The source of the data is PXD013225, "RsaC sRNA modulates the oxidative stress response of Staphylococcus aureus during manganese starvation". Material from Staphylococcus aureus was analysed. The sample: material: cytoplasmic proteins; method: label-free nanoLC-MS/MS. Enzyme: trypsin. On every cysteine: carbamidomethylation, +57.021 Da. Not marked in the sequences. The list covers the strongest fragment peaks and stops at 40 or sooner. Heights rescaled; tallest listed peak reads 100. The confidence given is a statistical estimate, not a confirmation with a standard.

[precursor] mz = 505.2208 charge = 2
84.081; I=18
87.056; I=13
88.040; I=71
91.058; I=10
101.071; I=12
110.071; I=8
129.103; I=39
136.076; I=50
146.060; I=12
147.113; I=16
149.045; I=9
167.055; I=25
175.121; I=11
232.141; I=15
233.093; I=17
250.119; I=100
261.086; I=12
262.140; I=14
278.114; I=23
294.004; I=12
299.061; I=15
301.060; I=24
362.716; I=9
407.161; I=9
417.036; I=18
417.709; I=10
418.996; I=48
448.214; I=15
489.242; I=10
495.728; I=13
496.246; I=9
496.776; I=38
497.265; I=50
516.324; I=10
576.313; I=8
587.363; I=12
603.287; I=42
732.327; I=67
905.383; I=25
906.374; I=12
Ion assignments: 175.121 [y1 +R], 232.141 [y2 +G], 489.242 [y4 +QE], 603.287 [y5 +N], 732.327 [y6 +E], 278.114 [b2 +NY], 407.161 [b3 +E], 261.086 [b2-17], 87.056 [a1], 250.119 [a2], 101.071 [imm Q], 136.076 [imm Y]
Possible peptides: {"NYENQEGR": "confident, 99%"}
Modifications: none
Elemental formula: C40H60N14O17
Share of listed intensity explained: 39%
Cleavages seen: 5 of 7
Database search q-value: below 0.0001